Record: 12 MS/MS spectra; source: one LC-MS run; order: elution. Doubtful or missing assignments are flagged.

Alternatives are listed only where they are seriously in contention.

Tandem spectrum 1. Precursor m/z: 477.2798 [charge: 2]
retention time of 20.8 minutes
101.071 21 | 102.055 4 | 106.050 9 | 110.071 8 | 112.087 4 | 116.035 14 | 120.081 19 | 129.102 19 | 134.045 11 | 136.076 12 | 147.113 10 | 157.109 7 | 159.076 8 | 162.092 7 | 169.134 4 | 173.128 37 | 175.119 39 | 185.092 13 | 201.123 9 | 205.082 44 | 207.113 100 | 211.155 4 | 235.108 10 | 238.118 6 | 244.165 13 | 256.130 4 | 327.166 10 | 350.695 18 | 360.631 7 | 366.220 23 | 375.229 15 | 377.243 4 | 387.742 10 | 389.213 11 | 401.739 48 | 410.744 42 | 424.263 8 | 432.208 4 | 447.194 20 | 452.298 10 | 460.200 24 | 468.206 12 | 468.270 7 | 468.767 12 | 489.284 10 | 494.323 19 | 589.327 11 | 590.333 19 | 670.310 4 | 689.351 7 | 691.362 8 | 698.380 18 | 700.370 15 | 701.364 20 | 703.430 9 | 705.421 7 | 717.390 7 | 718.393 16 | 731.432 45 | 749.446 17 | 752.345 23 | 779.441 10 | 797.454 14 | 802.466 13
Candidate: RVPVPTER
Assignment confidence: fair
Peaks accounted for: 175.119 y1, 698.380 y6, 797.454 y7, 452.298 b4, 779.441 b7, 157.109 y1-H2O, 468.270 prec-H2O(2+), 468.767 prec-NH3(2+), 102.055 imm E, 112.087 imm R-NH3

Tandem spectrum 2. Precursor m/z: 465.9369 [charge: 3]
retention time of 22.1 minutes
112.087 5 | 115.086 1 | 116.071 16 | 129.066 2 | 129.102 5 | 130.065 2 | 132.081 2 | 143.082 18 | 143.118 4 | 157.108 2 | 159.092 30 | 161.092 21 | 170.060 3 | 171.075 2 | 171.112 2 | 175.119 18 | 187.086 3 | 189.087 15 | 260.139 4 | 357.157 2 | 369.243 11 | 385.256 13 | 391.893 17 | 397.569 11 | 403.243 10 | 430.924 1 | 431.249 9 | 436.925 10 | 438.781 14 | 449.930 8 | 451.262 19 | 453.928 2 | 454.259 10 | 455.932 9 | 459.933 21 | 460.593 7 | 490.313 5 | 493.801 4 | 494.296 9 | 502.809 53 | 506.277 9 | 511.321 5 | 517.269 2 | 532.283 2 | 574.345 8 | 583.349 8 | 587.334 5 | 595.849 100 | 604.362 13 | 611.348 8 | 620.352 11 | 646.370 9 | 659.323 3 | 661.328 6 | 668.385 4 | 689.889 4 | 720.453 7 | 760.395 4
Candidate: STWQRPVRPIR
Assignment confidence: fair
Peaks accounted for: 175.119 y1, 385.256 y3, 369.243 y6(2+), 511.321 y8(2+), 604.362 y9(2+), 403.243 y9(3+), 436.925 y10(3+), 189.087 b2, 659.323 b5, 506.277 b8(2+), 611.348 b10(2+), 157.108 y1-H2O, 720.453 y6-NH3, 438.781 y7-NH3(2+), 502.809 y8-NH3(2+), 595.849 y9-NH3(2+), 646.370 y10-NH3(2+), 171.075 b2-H2O, 357.157 b3-H2O, 161.092 a2, 459.933 prec-H2O(3+), 112.087 imm R-NH3, 159.092 imm W

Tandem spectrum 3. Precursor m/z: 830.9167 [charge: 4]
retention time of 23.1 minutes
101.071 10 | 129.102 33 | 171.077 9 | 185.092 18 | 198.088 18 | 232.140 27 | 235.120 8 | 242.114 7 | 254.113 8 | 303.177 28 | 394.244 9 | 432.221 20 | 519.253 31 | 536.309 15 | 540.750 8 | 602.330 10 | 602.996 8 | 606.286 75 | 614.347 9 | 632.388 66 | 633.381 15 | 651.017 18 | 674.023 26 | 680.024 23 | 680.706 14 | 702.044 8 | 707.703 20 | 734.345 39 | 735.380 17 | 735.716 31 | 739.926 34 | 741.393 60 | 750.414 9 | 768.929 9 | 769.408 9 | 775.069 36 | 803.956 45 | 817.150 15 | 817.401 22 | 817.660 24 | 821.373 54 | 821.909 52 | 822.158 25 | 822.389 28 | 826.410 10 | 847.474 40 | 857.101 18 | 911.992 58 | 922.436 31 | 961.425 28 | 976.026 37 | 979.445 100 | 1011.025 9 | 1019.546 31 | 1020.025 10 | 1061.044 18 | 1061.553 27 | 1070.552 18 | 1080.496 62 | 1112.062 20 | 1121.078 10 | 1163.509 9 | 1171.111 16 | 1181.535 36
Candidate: none found

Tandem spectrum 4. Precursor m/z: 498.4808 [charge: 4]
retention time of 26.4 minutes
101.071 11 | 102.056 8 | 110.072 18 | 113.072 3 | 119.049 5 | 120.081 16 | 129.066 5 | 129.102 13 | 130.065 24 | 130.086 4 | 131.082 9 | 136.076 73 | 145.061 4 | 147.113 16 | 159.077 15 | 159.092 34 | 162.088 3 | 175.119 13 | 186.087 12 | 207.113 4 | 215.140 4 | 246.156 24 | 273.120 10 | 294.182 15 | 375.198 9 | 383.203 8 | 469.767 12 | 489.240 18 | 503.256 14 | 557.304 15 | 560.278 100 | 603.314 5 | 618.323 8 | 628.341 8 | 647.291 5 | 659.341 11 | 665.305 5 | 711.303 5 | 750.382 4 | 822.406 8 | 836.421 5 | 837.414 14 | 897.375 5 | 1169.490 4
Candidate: not identified

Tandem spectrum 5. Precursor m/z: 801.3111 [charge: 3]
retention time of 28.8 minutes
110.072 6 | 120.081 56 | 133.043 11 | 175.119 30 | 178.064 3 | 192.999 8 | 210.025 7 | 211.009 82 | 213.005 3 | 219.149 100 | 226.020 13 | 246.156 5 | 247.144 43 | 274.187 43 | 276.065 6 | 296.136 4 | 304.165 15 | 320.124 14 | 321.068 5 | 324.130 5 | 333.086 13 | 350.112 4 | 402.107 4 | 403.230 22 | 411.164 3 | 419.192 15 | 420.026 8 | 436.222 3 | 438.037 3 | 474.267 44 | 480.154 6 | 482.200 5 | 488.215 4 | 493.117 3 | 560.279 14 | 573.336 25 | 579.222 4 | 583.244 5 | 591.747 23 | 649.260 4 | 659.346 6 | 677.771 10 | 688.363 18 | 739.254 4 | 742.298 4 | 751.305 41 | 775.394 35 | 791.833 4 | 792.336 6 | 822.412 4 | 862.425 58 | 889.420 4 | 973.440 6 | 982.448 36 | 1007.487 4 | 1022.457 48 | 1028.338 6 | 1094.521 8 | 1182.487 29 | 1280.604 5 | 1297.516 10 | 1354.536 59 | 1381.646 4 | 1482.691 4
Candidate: unidentified
Part of the spectrum fits: VFGDC[+57.0215]C[+57.0215]SSDVAEVR, 2+, precursor 800.84. Ions: 175.119 y1, 247.144 b2, 274.187 y2, 304.165 b3, 403.230 y3, 419.192 b4, 474.267 y4, 573.336 y5, 579.222 b5, 688.363 y6, 739.254 b6, 775.394 y7, 862.425 y8, 1022.457 y9, 1028.338 b9, 1182.487 y10, 1297.516 y11, 1354.536 y12

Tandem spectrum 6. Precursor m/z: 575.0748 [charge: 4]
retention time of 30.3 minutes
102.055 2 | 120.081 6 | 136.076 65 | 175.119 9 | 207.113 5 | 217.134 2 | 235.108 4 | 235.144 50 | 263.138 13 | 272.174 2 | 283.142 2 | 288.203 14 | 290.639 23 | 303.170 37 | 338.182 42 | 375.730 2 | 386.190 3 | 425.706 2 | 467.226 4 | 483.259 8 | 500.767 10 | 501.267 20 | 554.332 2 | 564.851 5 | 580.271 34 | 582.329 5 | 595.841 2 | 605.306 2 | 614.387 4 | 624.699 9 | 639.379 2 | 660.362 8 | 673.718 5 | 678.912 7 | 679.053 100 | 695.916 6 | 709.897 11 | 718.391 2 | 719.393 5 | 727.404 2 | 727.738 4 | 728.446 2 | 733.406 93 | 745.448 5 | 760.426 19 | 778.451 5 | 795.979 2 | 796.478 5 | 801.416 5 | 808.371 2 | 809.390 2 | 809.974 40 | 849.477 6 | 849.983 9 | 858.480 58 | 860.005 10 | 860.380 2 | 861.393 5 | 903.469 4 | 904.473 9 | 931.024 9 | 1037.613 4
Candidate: no peptide assigned

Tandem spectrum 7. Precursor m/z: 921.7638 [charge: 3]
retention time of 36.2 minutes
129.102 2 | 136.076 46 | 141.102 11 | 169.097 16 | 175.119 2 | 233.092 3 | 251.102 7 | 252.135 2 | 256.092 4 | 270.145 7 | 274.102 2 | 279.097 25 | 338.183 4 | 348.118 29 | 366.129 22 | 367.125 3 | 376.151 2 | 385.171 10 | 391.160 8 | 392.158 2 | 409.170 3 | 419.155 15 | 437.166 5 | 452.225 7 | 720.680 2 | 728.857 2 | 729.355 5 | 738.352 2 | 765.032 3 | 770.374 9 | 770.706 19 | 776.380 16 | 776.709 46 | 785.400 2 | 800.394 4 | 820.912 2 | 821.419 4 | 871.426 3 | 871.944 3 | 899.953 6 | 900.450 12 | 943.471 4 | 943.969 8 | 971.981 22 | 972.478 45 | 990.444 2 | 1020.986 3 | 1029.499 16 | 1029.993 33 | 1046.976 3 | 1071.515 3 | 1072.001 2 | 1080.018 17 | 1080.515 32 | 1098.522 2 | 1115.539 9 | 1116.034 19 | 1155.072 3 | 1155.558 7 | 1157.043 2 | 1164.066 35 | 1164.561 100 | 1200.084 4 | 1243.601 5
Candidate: unknown

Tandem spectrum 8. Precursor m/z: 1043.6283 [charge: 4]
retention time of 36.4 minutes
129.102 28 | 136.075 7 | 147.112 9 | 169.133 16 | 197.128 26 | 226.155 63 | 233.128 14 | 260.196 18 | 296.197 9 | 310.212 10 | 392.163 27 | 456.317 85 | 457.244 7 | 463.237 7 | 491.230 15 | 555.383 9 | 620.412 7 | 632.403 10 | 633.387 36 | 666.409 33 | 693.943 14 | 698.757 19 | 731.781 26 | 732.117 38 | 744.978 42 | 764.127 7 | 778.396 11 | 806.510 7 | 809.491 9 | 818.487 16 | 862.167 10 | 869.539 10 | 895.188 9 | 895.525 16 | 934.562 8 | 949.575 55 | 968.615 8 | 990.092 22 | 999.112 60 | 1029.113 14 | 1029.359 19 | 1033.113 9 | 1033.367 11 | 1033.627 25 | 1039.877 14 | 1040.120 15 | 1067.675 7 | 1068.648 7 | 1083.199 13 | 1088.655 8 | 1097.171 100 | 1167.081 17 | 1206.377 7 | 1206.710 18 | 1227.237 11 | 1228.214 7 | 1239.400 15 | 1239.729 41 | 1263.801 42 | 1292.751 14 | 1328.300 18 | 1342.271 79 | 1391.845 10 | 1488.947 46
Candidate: unidentified

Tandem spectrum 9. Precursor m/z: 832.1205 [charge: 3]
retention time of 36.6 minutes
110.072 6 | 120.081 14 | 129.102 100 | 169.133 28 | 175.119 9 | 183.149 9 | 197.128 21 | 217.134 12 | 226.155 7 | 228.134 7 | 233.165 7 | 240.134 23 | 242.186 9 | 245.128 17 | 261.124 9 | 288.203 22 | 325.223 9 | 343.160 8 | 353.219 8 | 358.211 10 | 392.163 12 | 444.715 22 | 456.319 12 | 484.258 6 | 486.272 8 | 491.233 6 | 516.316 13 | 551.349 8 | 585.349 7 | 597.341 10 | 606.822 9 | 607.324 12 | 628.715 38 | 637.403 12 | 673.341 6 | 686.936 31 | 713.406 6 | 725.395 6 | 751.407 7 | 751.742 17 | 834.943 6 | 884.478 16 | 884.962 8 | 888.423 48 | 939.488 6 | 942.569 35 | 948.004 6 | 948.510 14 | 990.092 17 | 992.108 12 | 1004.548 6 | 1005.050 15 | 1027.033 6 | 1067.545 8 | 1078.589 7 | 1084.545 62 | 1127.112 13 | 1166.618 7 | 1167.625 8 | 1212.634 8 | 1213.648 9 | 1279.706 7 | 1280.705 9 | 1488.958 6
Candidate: unidentified

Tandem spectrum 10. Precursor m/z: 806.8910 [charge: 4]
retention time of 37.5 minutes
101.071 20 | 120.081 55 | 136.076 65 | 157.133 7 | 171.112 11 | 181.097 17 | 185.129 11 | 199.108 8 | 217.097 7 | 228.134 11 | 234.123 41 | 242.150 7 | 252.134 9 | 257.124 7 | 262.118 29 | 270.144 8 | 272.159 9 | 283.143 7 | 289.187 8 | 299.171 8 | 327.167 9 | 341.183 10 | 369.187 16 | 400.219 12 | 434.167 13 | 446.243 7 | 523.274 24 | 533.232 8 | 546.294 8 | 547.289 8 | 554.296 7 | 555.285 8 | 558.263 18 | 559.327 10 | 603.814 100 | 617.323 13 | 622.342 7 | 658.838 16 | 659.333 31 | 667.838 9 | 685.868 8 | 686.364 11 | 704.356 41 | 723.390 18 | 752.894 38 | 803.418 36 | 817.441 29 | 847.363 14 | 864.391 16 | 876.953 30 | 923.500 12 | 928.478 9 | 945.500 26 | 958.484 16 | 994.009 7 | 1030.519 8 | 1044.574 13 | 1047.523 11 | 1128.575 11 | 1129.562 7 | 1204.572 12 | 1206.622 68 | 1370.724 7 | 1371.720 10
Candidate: no peptide assigned
Part of the spectrum fits: ALFNLTMQQPTQVQLSAEQAAK, 3+, precursor 806.42. Ions: 185.129 b2, 289.187 y3, 446.243 b4, 559.327 b5, 617.323 y6, 704.356 y7, 817.441 y8, 945.500 y9, 1044.574 y10, 1047.523 b9, 1370.724 y13

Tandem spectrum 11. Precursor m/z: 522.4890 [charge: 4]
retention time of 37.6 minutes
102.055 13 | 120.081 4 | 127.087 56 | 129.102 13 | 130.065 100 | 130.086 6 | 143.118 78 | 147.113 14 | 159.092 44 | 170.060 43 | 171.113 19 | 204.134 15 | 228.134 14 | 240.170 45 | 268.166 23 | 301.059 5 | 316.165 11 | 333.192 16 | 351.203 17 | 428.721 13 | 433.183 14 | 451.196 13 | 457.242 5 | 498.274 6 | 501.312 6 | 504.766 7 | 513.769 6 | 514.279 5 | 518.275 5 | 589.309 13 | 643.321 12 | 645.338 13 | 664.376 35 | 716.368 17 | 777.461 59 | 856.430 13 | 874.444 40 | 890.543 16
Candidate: unassigned

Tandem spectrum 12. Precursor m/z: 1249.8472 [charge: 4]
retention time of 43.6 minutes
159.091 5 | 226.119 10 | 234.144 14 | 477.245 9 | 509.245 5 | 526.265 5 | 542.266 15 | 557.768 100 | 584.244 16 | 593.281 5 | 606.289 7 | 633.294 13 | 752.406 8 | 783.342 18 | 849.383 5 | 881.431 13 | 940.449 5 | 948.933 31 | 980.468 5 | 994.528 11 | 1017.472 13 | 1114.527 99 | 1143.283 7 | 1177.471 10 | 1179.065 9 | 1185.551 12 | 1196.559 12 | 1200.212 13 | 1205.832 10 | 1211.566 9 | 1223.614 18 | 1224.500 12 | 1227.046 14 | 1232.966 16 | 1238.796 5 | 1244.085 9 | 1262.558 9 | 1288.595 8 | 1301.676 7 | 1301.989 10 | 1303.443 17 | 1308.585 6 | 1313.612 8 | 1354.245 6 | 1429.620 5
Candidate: unidentified

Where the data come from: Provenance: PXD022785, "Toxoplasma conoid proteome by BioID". Organism of origin: Toxoplasma gondii RH. The sample: strain: RH Δku80 TATi; material: tachyzoites; treatment: biotin; dose: 150 µM; time: 24 h; medium: ED1 medium in human foreskin fibroblasts; extract: streptavidin pulldown. The peptides result from digestion with trypsin. The peptides were measured on Q Exactive.